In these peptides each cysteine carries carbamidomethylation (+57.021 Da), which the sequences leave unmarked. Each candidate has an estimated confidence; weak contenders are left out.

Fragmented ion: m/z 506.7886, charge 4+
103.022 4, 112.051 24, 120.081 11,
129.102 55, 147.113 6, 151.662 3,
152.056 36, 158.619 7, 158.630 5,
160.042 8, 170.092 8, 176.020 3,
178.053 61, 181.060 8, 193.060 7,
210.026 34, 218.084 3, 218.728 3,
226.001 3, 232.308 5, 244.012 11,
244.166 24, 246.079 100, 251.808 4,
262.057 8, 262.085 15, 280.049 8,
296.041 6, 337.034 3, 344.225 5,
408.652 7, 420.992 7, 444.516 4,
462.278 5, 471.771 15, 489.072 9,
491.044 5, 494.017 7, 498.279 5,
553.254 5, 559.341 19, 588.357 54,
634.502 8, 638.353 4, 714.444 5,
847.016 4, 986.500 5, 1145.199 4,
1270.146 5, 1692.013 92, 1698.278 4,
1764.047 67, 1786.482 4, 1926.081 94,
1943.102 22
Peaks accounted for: y1 +K = 147.11 | y2 +P = 244.17 | y5 +TTL = 559.34 | y6++ +K = 344.23 | y15 = 1692.01 | y16+++ +A = 588.36 | b2 +NM[Oxidation] = 262.09 | y1-H2O = 129.10
ID: NM[Oxidation]AGSLVRHEIIKTTLPK
Certainty: 90%
Close rivals: none
Mods: oxidation on M2; Chemical formula: C88H154N26O26S; Theoretical neutral mass: 2023.1248 Da; Mass error: +0.2 ppm; Backbone bonds with an ion: 6 of 17; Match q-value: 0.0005; Protein: Large ribosomal subunit protein bL17 (rplQ, P0AG46); Position in protein: 23-40; Taxon: Escherichia coli; Neutral mass: 2023.125 Da; Residues the ladder does not order: N1-M2, G4-I12, T14-L16

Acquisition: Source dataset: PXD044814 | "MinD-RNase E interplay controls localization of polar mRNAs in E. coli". The biological source of the sample is Escherichia coli. Minicells purified and lysed; anti-GFP pull-down of MS2-GFP-bound mRNA-protein complexes; on-bead trypsin digestion, C18 stage tips; nano-UPLC (Easy-nLC1000) 240-min gradient on Q Exactive Plus, HCD; MaxQuant/Perseus analysis. Experimental condition: strain: chi1488 (minicell-producing); material: minicells (cell poles); extract: anti-GFP pull-down of MS2-GFP-bound RNA, on-bead tryptic digest. Protein cleavage by trypsin. Measurements were performed with Q Exactive Plus as the instrument. Fragments with a clear isotope pattern were recalculated as singly charged ions.